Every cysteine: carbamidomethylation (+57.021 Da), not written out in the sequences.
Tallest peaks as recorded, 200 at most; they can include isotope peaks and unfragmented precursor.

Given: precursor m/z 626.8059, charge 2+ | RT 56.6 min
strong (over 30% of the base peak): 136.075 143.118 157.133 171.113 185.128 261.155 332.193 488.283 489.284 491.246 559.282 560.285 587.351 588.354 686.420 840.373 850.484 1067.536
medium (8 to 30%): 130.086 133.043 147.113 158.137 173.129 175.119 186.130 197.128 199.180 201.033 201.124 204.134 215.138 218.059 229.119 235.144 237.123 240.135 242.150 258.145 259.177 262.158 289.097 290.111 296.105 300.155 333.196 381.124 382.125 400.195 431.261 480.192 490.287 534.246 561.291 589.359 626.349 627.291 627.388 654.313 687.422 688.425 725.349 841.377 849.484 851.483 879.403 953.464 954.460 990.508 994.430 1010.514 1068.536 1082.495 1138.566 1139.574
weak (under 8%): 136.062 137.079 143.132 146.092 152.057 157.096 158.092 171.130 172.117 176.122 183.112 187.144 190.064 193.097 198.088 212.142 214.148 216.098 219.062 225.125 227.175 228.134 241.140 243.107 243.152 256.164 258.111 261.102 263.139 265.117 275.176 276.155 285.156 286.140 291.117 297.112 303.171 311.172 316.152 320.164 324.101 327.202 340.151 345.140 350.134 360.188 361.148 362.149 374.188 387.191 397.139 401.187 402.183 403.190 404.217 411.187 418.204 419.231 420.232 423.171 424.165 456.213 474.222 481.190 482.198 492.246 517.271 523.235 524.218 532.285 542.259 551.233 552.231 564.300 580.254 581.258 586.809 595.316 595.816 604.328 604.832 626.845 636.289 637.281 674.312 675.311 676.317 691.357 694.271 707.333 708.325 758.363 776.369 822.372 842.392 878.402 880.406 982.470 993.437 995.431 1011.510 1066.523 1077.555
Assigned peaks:
* 147.113 = y1
* 276.155 = y2
* 404.217 = y3
* 491.246 = y4
* 654.313 = y5
* 725.349 = y6
* 840.373 = y7
* 953.464 = y8
* 1082.495 = y9
* 171.113 = b2
* 300.155 = b3
* 130.086 = y1-NH3
* 258.145 = y2-H2O
* 387.191 = y3-NH3
* 474.222 = y4-NH3
* 637.281 = y5-NH3
* 707.333 = y6-H2O
* 708.325 = y6-NH3
* 143.118 = a2
* 345.140 = SQE internal
* 350.134 = DAY internal
* 136.075 = Imm-Y
* 137.079 = Imm-Y M+1
* 172.117 = b2 M+1
* 492.246 = y4 M+1
* 841.377 = y7 M+1
* 954.460 = y8 M+1
Candidate: GLEIDAYSQEK
ID confidence: 0.99
Calculated monoisotopic mass: 1251.5983 Da; Backbone bonds with an ion: 9 of 10; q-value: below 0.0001; Taxon: Cupriavidus metallidurans; Measured neutral mass: 1251.597 Da
Likely interfering peptide: LAGCYVVGVAGGK/2 at m/z 625.83, with b2 185.128, y2 204.134, b3 242.150, y3 261.155, y4 332.193, b4 402.183, y5 431.261, y6 488.283, y7 587.351, y8 686.420, y9 849.484, b10 990.508

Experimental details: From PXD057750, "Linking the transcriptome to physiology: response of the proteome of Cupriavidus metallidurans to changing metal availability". The sample derives from Cupriavidus metallidurans CH34. Protease: trypsin. Fragmentation by HCD; spectra measured on Orbitrap Exploris 480.